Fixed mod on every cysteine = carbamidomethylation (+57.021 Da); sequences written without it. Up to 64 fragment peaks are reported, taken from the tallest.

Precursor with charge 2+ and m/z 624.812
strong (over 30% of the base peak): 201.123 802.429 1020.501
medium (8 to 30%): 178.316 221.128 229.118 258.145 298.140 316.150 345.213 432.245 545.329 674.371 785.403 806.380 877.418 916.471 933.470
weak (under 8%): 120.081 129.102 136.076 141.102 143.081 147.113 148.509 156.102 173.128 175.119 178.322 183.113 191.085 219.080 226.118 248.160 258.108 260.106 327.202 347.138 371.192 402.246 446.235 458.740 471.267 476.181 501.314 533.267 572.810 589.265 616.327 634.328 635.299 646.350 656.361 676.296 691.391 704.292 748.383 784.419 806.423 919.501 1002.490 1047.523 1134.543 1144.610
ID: DISMQELSPTK [very high, 99%]
Modifications: none
Formula: C52H89N13O20S
Monoisotopic mass: 1247.6068 Da
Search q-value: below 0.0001
Observed mass: 1247.609 Da
Order not fixed by the main ion series: D1-I2
What each peak is:
129.102,y1-H2O
147.113,y1
191.085,int. SM-CO
201.123,a2
219.080,int. SM
229.118,b2
248.160,y2
258.108,int. QE
260.106,int. MQ
298.140,b3-H2O
316.150,b3
327.202,y3-H2O
345.213,y3
347.138,int. SMQ
371.192,int. QEL
432.245,y4
476.181,int. SMQE
545.329,y5
656.361,y6-H2O
674.371,y6
676.296,a6
704.292,b6
784.419,y7-H2O
785.403,y7-NH3
802.429,y7
933.470,y8
1002.490,y9-H2O
1020.501,y9
Another precursor seems to contribute: TFQTYSPQIDSMAVKR, charge 3, m/z 624.65; its peaks: y1 175.119, y6 691.391, y7 806.423, y8 919.501, y10 1144.610

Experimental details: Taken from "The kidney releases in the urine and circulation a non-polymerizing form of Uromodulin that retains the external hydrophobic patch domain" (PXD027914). Recorded for this sample: organism: Homo sapiens; method: Orbitrap Fusion Lumos, trypsin digest, EThcD. Cleavage enzyme: trypsin. These are HCD spectra.